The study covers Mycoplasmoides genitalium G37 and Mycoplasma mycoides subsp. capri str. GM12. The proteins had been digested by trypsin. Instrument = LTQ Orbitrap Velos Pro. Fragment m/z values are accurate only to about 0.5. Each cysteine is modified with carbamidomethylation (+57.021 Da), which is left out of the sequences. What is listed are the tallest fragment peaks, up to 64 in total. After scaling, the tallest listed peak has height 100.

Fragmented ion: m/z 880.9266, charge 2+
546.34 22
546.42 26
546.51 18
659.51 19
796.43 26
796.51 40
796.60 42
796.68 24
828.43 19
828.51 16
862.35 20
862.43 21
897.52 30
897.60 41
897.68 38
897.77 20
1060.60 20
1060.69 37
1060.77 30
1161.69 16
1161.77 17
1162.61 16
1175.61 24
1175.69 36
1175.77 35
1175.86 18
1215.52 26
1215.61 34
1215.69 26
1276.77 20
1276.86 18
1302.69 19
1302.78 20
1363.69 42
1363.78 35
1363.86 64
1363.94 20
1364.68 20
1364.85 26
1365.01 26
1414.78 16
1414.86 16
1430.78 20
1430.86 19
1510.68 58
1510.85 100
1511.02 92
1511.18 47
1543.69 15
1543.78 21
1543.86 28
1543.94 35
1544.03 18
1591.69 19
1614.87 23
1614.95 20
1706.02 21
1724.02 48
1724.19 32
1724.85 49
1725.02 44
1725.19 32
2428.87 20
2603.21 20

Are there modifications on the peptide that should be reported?
No reportable modification.

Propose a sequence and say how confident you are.
- SYFSTDYTHLSQIAK - 0.99

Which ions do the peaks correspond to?
546.42 = y5 | 659.51 = y6 | 796.60 = y7 | 828.51 = y14-18^2 | 897.60 = y8 | 1060.69 = y9 | 1175.69 = y10 | 1215.61 = b10 | 1276.77 = y11 | 1302.78 = b11 | 1363.86 = y12 | 1430.78 = b12 | 1510.85 = y13 | 1543.94 = b13 | 1614.87 = b14